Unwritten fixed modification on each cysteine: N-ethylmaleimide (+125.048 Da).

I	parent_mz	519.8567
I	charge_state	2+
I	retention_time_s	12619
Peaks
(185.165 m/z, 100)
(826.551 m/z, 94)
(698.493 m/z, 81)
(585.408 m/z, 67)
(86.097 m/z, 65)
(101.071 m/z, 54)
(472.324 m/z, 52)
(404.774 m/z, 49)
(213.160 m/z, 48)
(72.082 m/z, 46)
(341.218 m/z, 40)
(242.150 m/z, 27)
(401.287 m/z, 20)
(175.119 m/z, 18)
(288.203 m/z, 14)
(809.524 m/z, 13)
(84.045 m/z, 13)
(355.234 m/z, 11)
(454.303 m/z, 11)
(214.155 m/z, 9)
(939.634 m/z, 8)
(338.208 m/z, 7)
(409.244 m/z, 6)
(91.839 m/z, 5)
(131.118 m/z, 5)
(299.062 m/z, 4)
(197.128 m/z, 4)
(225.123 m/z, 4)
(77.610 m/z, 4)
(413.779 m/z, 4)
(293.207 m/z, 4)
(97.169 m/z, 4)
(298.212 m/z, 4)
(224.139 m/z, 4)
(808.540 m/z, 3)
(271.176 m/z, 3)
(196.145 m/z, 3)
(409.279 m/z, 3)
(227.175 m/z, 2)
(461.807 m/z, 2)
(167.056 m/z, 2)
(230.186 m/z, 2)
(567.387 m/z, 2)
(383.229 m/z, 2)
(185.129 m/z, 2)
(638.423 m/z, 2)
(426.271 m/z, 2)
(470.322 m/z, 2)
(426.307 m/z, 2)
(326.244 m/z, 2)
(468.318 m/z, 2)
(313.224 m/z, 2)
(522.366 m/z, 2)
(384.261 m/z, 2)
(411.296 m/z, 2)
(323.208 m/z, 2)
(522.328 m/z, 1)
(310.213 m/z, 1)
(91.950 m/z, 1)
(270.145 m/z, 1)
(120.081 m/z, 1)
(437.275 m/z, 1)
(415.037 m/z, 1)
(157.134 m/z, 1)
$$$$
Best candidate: VLQLLAILR
Posterior probability: 99%
Not ruled out: -
Formula: C49H91N13O11
Mass error: +2.6 ppm
Bonds covered: 8 of 8
Protein: Solute carrier family 66 member 3 (Dmel\CG1265, Q9VZF3)
Residues: 150-158
Ions assigned:
  185.165 a2
  826.551 y7
  698.493 y6
  585.408 y5
  86.097 imm(L/I)
  101.071 imm(Q)
  472.324 y4
  213.160 b2
  72.082 imm(V)
  341.218 b3
  242.150 internal LQ
  401.287 y3
  175.119 y1
  288.203 y2
  809.524 y7-NH3
  84.045 imm(Q-NH3)
  355.234 internal LQL
  454.303 b4
  214.155 internal LQ-CO
  939.634 y8
  413.779 y7++
  293.207 y5++
  298.212 internal LLA
  271.176 y2-NH3
  227.175 internal LL
  461.807 y8-NH3++
  567.387 b5
  185.129 internal LA
  638.423 b6
  426.271 internal QLLA
  470.322 y8++
  426.307 a4
  468.318 internal LQLL
  313.224 a3
  384.261 y3-NH3
  411.296 internal LLAI
  323.208 b3-H2O
  437.275 b4-NH3
  157.134 internal LA-CO

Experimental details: Sampled organism(s): Drosophila melanogaster. Experimental condition: strain: S2R+; material: cells; genotype: control knockdown (lacZ dsRNA). The sample was digested using trypsin. Fragmentation by HCD; spectra measured on Q Exactive Plus.